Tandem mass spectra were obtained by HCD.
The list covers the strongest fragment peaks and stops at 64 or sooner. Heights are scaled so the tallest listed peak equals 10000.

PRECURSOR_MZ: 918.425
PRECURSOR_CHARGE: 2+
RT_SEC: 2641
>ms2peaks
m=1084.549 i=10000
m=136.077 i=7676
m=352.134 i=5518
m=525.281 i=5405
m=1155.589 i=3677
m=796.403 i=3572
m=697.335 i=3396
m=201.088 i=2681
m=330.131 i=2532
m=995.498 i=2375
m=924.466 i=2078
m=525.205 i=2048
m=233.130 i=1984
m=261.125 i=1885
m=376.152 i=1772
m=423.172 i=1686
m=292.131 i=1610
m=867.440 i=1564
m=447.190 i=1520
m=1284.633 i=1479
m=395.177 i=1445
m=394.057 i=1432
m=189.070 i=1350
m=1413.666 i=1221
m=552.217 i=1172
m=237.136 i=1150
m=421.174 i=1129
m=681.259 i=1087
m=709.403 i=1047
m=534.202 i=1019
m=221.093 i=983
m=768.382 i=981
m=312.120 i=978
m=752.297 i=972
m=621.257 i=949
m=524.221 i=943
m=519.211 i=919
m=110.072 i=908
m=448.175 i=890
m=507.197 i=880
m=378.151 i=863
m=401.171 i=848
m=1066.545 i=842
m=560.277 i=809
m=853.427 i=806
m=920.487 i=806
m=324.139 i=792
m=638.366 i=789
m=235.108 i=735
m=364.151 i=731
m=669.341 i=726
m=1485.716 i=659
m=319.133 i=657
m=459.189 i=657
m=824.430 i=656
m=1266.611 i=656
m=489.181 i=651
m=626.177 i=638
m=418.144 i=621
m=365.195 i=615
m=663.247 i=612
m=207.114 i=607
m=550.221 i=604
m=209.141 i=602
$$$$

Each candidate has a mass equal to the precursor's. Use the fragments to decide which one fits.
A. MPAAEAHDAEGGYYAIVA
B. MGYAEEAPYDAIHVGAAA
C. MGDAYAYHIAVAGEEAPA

B = MGYAEEAPYDAIHVGAAA.

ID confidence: 99%
Peaks accounted for:
  110.07 immonium H
  136.08 immonium Y
  189.07 b2+
  201.09 int AE
  207.11 int YA-CO
  209.14 int HV-CO
  221.09 int GY
  233.13 int PY-CO
  235.11 int YA
  237.14 int HV
  261.13 int PY
  292.13 int GYA
  312.12 int AEE-H2O
  324.14 a3+
  330.13 int AEE
  352.13 b3+
  364.15 int YAE
  365.20 int HVGA
  376.15 int PYD
  395.18 a4+
  401.17 int AEEA
  421.17 int GYAE
  423.17 b4+
  447.19 int APYD
  524.22 a5+
  525.28 y6+
  534.20 b5-H2O+
  552.22 b5+
  560.28 int PYDAI
  638.37 y7+
  663.25 b6-H2O+
  681.26 b6+
  697.34 int PYDAIH
  709.40 y8+
  752.30 b7+
  824.43 y9+
  1066.55 y11-H2O+
  1084.55 y11+
  1155.59 y12+
  1266.61 y13-H2O+
  1284.63 y13+
  1413.67 y14+